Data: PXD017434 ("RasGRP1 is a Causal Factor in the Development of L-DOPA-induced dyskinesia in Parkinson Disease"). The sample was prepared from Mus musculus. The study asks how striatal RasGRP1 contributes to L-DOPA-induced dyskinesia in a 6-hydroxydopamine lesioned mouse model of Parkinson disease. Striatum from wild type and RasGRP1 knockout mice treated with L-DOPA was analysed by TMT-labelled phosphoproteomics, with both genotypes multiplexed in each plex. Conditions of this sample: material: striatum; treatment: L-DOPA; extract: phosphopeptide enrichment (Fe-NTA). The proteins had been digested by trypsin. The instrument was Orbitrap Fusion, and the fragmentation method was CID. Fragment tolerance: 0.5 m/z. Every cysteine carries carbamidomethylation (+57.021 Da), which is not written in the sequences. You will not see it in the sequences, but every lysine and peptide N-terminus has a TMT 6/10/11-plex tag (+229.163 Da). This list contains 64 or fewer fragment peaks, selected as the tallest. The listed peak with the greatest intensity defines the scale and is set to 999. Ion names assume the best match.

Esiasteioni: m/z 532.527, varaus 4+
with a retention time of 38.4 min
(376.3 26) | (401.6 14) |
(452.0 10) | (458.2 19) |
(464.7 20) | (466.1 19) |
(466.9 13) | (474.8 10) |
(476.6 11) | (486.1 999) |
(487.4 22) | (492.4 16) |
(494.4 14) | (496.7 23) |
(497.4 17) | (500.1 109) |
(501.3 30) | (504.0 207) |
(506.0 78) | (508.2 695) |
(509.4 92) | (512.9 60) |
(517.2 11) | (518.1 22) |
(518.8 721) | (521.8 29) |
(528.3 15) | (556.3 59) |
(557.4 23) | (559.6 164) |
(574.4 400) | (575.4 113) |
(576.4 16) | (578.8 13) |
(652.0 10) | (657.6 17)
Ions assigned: y1 = 376.3, prec-H3PO4 4+ = 508.2, y11 3+ = 509.4, b11 3+ = 518.8, y3-H2O = 556.3, b8 2+ = 559.6, y3 = 574.4, y3 M+1 = 575.4
Sequence: RSEAEEGEVRT[+79.9663]PTK - 0.90; RSEAEEGEVRTPT[+79.9663]K - 0.05
Too few site-determining ions to place the modification firmly.
PTMs: phosphorylation on T11; Theoretical neutral mass: 2126.0775 Da; Cleavages seen: 4 of 13; Protein's organism: Mus musculus